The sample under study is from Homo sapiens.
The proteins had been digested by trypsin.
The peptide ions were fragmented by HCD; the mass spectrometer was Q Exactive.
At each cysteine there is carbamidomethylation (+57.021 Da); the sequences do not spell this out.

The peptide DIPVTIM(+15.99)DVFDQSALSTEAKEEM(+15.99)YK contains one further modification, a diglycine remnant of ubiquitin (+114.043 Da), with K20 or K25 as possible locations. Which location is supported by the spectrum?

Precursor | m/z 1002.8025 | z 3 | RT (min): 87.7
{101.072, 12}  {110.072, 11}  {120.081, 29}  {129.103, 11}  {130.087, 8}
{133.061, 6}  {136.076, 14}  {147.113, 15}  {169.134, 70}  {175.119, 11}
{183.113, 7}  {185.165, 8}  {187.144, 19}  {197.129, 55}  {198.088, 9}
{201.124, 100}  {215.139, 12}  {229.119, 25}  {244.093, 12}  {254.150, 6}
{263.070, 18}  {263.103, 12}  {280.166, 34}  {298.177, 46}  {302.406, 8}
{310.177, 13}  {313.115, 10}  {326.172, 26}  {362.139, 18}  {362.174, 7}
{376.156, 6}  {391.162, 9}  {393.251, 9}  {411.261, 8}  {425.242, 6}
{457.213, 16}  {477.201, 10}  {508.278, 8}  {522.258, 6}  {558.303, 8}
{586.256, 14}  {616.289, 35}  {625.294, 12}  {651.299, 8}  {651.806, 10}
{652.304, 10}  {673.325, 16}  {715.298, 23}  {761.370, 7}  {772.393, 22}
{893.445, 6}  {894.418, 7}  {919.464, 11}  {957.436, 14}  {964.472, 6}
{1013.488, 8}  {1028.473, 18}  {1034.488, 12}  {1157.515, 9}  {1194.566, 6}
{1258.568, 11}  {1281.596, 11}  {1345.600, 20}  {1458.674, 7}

The site is K20, and the peptide is written DIPVTIM(+15.99)DVFDQSALSTEAK(+114.04)EEM(+15.99)YK. K20 fits y1 at 147.113, y3 at 457.213 and y5 at 715.298; the alternative, K25, fails to.

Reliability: 0.99
Identified fragments: {"147.113": "y1", "310.177": "y2", "457.213": "y3", "586.256": "y4", "715.298": "y5", "957.436": "y6", "1028.473": "y7", "1157.515": "y8", "1258.568": "y9", "1345.600": "y10", "1458.674": "y11", "894.418": "y22^3", "229.119": "b2", "326.172": "b3", "425.242": "b4", "129.103": "y1-H2O", "130.087": "y1-NH3", "522.258": "y4-CH4SO", "651.299": "y5-CH4SO", "964.472": "y7-CH4SO", "1194.566": "y9-CH4SO", "1281.596": "y10-CH4SO", "508.278": "b5-H2O", "201.124": "a2", "298.177": "a3", "169.134": "int. PV-CO", "187.144": "int. TI-CO", "197.129": "int. PV", "215.139": "int. TI", "244.093": "int. DQ", "263.070": "int. M(+15.99)D", "263.103": "int. FD", "362.139": "int. M(+15.99)DV", "362.174": "int. TIM(+15.99)", "376.156": "int. IM(+15.99)D", "391.162": "int. FDQ", "411.261": "int. IPVT", "477.201": "int. TIM(+15.99)D", "673.325": "int. PVTIM(+15.99)D", "101.072": "imm. Q", "120.081": "imm. F", "136.076": "imm. Y"}